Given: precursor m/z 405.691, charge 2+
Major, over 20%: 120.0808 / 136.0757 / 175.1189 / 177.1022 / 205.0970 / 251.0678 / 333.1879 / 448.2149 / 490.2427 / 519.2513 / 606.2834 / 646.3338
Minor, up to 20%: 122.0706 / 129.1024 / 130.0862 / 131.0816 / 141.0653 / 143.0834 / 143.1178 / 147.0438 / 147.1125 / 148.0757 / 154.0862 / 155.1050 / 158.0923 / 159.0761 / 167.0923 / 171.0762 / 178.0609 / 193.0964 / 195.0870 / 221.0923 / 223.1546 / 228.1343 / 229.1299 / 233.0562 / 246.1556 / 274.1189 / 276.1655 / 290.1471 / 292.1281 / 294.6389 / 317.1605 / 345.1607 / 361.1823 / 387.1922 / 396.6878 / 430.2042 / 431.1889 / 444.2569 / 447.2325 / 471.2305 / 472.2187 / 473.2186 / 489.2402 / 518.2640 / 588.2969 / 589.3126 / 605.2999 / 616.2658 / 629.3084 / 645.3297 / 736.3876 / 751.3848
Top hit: GFSAN[Deamidated]SAR
P(correct): 99%
Modified residues: deamidation on N5
Molecular formula: C33H51N11O13
Calculated monoisotopic mass: 809.3668 Da
Matched intensity: 49%
Annotated peaks:
| m/z | ion |
|---|---|
| 175.1189 | y1 |
| 246.1556 | y2 |
| 333.1879 | y3 |
| 448.2149 | y4 |
| 519.2513 | y5 |
| 606.2834 | y6 |
| 205.0970 | b2 |
| 292.1281 | b3 |
| 158.0923 | y1-NH3 |
| 229.1299 | y2-NH3 |
| 430.2042 | y4-H2O |
| 431.1889 | y4-NH3 |
| 294.6389 | y6-H2O++ |
| 274.1189 | b3-H2O |
| 177.1022 | a2 |
| 396.6878 | precursor-H2O++ |
| 131.0816 | internal SA-CO |
| 141.0653 | internal SA-H2O |
| 159.0761 | internal SA |
| 120.0808 | imm. F |

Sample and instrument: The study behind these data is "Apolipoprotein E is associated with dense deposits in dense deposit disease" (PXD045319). The sample originates from Homo sapiens. Recorded for this sample: material: laser-microdissected glomeruli (FFPE kidney biopsy). Enzyme: trypsin.